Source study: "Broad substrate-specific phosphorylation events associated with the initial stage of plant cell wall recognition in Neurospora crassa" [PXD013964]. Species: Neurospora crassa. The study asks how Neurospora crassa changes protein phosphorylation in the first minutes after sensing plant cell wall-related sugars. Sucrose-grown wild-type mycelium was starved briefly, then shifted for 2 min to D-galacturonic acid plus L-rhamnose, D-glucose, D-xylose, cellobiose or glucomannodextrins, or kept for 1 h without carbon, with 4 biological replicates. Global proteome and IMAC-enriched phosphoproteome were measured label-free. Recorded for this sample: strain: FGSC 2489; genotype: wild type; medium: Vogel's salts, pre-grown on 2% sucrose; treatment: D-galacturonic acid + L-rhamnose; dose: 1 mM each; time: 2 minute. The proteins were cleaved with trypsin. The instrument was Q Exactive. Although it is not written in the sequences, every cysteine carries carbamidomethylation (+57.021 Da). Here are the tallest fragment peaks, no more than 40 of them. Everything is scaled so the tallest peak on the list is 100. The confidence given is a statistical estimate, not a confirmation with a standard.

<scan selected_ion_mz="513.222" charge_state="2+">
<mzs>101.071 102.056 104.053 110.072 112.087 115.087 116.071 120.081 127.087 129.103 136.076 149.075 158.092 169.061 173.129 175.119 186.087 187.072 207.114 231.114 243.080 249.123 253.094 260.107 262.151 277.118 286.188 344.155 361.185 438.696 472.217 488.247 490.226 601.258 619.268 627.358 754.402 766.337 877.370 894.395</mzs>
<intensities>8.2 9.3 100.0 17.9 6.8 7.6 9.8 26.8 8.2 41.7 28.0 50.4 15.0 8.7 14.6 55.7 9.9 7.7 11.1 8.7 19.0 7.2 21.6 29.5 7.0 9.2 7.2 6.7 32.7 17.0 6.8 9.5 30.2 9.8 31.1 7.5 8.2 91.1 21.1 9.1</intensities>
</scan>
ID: MQFEEGER
Certainty: 99%
Modified residues: none
Elemental formula: C42H64N12O16S
Calculated monoisotopic mass: 1024.4284 Da
Explained intensity: 68%
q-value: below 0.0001
Protein match: Saccharopine dehydrogenase [NADP(+), L-glutamate-forming] (NCU03748, F5HDY3)
Species: Neurospora crassa
Precursor neutral mass: 1024.429 Da
Order taken from the database: G6-E7
Marked peaks:
* 101.071 = Imm-Q
* 102.056 = Imm-E
* 104.053 = Imm-M
* 112.087 = Imm-R-NH3
* 120.081 = Imm-F
* 158.092 = y1-NH3
* 169.061 = internal EG-H2O
* 175.119 = y1
* 187.072 = internal EG
* 243.080 = b2-NH3
* 249.123 = internal FE-CO
* 260.107 = b2
* 277.118 = internal FE
* 344.155 = y3-NH3
* 361.185 = y3
* 438.696 = y7-H2O++
* 472.217 = y4-H2O
* 490.226 = y4
* 601.258 = y5-H2O
* 619.268 = y5
* 766.337 = y6
* 877.370 = y7-NH3
* 894.395 = y7